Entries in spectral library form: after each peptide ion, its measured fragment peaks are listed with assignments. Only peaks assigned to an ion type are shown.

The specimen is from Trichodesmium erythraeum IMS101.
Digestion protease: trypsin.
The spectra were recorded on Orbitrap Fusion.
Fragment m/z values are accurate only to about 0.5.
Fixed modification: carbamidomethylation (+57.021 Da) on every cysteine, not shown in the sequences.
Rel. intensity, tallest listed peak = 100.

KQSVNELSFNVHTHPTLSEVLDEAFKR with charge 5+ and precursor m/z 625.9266
129.14 22 b2 2+
175.12 33 y1
240.14 17 b2-NH3
303.12 15 y2
344.15 24 b3
450.28 25 y3
521.31 28 y4
540.29 16 b5-NH3
557.25 31 b5
650.31 26 y5
686.30 34 b6
765.33 100 y6
766.36 26 y6 isotope
782.37 16 b7-NH3
878.45 46 y7
879.35 33 y7 isotope
977.46 22 y8
1106.52 17 y9
Est. probability: 0.99

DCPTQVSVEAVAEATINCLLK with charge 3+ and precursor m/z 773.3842
147.14 21 y1
187.16 19 y3 2+ or b3 2+
248.06 21 a2
260.15 27 y2
276.04 64 b2
373.24 19 y3
533.28 40 y4
544.18 26 b10 2+
602.25 36 b5
603.28 18 b5 isotope
630.29 17 y5-NH3
647.35 83 y5
648.36 37 y5 isotope
673.25 13 a6
701.22 73 b6
702.29 32 b6 isotope
760.38 72 y6
761.37 33 y6 isotope
770.29 50 b7-H2O
788.29 26 b7
861.43 100 y7
862.43 56 y7 isotope
869.29 21 b8-H2O
887.33 15 b8
932.45 81 y8
933.52 46 y8 isotope
1016.37 20 b9
1017.33 16 b9 isotope
1043.51 18 y9-H2O
1061.48 61 y9
1069.43 18 b10-H2O
1087.42 32 b10
1088.43 28 b10 isotope
1115.56 23 y10-NH3
1132.56 84 y10
1133.58 69 y10 isotope
1231.59 18 y11
1232.55 16 y11 isotope
Est. probability: 0.99